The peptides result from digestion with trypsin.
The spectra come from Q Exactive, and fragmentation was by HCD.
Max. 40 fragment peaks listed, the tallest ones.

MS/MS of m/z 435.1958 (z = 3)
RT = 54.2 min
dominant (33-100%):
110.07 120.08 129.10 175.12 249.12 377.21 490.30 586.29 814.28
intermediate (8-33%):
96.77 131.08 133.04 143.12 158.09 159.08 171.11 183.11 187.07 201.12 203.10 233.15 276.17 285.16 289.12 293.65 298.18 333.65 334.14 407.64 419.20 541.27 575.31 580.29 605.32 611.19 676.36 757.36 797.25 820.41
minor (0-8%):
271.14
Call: C[+57.0215]GEHGSADITTR 99%
Mods: carbamidomethylation on C1 | Elemental formula: C50H82N18O21S | Monoisotopic mass: 1302.5623 Da | Error: +2.5 ppm | Share of listed intensity explained: 47% | Bonds covered: 7 of 11 | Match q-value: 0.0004 | Order taken from the database: C1-H4, G5-S6
Fragment assignments: 175.12 [y1 +R] | 276.17 [y2 +T] | 377.21 [y3 +T] | 490.30 [y4 +I] | 605.32 [y5 +D] | 676.36 [y6 +A] | 820.41 [y8 +GS] | 814.28 [b8] | 407.64 [b8(2+)] | 158.09 [y1-NH3] | 133.04 [a1] | 131.08 [internal SA-CO] | 159.08 [internal SA] | 187.07 [internal GE] | 203.10 [internal TT] | 110.07 [imm. H]